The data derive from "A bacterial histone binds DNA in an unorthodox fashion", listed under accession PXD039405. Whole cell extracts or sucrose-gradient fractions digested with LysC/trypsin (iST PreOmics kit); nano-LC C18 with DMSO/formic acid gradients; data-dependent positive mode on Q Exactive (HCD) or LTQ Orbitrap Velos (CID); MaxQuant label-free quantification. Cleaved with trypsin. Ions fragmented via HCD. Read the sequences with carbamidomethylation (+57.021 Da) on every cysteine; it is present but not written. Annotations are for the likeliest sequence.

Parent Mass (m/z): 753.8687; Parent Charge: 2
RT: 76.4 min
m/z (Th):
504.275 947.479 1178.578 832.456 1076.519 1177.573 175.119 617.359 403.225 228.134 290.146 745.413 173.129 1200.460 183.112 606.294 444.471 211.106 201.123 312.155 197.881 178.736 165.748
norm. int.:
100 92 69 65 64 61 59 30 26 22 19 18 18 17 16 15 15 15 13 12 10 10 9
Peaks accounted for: 175.119 (y1 +R), 290.146 (y2 +D), 403.225 (y3 +L), 504.275 (y4 +T), 617.359 (y5 +I), 745.413 (y6 +Q), 832.456 (y7 +S), 947.479 (y8 +D), 1076.519 (y9 +E), 1177.573 (y10 +T), 201.123 (b2 +LS), 183.112 (b2-H2O), 312.155 (b3-H2O), 173.129 (a2), 1178.578 (y10 iso1)
First choice: LSETEDSQITLDR, probability 0.99
Chemical formula: C61H103N17O27; Calculated monoisotopic mass: 1505.7209 Da; Mass error: +1.3 ppm; Explained intensity: 85%; Bond coverage: 11 of 12; Source protein: PAS domain S-box protein (B9G79_01205, A0A1Z3N4G7); Protein positions: 93-105; Measured neutral mass: 1505.723 Da